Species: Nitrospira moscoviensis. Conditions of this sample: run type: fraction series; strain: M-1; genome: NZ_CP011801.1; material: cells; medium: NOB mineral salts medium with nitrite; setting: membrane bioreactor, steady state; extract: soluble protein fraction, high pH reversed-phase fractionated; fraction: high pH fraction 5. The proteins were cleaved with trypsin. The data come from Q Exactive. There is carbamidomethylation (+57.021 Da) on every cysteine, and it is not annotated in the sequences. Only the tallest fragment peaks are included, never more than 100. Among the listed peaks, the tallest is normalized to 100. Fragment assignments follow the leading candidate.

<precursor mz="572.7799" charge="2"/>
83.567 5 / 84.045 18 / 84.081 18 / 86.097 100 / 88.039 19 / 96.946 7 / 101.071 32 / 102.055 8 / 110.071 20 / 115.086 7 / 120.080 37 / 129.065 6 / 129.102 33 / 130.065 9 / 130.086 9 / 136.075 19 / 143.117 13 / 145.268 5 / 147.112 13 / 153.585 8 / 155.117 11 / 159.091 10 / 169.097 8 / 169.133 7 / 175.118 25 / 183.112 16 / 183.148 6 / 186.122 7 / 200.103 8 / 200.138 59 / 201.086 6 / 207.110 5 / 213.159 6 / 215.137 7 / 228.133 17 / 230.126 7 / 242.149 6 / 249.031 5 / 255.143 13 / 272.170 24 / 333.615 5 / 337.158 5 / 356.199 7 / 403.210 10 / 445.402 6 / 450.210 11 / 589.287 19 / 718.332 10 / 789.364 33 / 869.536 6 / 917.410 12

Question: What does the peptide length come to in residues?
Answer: It has 9 residues.

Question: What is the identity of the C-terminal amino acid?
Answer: Arginine, R.

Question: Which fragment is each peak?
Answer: 86.097 (imm(L/I)); 200.138 (a2+); 789.364 (y6+); 101.071 (imm(Q)); 175.118 (y1+); 272.170 (y2+); 589.287 (y4+); 84.045 (imm(E-H2O)); 228.133 (b2+); 255.143 (y2-NH3+); 450.210 (y7-H2O++); 403.210 (y3+); 718.332 (y5+); 159.091 (imm(W)); 102.055 (imm(E)); 200.103 (QA internal); 242.149 (LQ internal); 201.086 (AE internal)

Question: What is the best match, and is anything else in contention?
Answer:
- NLQAEWMPR (confidence 99%)

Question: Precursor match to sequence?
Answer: m/z calculated: 572.7820. Resulting error: -3.7 ppm.

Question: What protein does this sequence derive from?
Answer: Uncharacterized protein (NITMOv2_4210, A0A0K2GIA4), residues 279 to 287; number of other genes with the same peptide: 1.

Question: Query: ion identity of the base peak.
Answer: The peak at m/z 86.097 comes from imm(L/I), that is, the immonium ion of leucine or isoleucine.

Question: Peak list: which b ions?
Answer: b2.